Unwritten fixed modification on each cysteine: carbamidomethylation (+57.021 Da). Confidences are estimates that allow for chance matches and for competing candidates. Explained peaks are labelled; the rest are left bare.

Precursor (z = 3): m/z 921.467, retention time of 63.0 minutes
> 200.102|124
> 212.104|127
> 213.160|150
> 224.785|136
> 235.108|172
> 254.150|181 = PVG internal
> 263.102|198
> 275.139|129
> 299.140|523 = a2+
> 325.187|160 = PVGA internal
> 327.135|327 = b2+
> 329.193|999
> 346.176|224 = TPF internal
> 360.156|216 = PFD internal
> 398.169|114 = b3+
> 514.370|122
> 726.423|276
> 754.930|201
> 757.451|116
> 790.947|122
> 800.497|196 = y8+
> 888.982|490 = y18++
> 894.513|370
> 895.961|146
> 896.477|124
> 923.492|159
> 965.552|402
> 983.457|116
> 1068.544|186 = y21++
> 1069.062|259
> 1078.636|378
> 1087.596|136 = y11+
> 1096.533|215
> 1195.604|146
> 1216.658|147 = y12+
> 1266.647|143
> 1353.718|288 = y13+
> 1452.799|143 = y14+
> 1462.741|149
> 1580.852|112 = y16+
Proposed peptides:
- YYAQTPFDPVGAVHETADGAGLLLTR [0.90]
Formula: C125H188N32O39
Theoretical neutral mass: 2761.3711 Da
Intensity explained: 39%
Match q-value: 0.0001
Residues whose order the peaks leave open: Q4-T5, P6-D8, P9-V10, G11-A12, T16-D18, G19-R26

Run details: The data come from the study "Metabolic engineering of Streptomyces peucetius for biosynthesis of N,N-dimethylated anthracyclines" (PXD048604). Sample from Streptomyces peucetius subsp. caesius. enzyme=trypsin. Mass spectrometer Q Exactive HF, fragmentation HCD.